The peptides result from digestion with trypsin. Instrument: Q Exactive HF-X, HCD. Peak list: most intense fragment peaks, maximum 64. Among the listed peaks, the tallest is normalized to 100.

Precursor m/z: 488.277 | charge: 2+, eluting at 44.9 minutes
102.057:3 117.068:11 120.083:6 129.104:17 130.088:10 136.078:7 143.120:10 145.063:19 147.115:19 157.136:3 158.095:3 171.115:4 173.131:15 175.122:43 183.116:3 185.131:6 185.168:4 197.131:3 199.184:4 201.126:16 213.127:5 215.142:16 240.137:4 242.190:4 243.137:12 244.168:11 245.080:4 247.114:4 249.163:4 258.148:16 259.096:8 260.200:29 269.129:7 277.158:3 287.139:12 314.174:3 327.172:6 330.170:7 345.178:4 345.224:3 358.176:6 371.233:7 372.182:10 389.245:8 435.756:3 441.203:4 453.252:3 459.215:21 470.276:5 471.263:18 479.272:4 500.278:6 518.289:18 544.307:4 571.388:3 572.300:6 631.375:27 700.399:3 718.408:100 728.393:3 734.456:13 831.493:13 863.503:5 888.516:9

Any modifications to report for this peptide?
No modification to report.

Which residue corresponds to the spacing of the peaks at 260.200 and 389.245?
The distance between the peaks is 129.045, which fits the residue mass of glutamate (E), 129.043.

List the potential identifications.
#1 SGLSLEEIK, 0.99

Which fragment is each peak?
718.408 (y6), 260.200 (y2), 631.375 (y5), 459.215 (int SLEE), 145.063 (b2), 147.115 (y1), 518.289 (y4), 129.104 (y1-H2O), 201.126 (int LS), 258.148 (b3), 215.142 (int LE-CO), 173.131 (int LS-CO), 831.493 (y7), 243.137 (int LE), 117.068 (a2), 143.120 (int GL-CO), 130.088 (y1-NH3), 372.182 (int LEE), 888.516 (y8), 259.096 (int EE), 389.245 (y3), 330.170 (int SLE), 371.233 (y3-H2O), 500.278 (y4-H2O), 327.172 (b4-H2O), 345.178 (b4), 171.115 (int GL), 479.272 (p-H2O^2), 240.137 (b3-H2O), 242.190 (y2-H2O), 435.756 (y8-H2O^2), 183.116 (int LS-H2O), 102.057 (immonium E), 700.399 (y6-H2O)

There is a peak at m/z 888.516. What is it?
That's y8 at m/z 888.516, in other words the last 8 residues (GLSLEEIK), charge 1+.

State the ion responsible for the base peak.
At m/z 718.408 the ion is y6, which denotes the last 6 residues (SLEEIK), charge 1+.

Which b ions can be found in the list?
b2, b3 and b4.

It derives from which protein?
Dihydroxyacetone kinase, N-terminal domain (dhaK, A0A2X0QPI5, Brochothrix thermosphacta), residues 166 to 174; number of other genes with the same peptide: 1.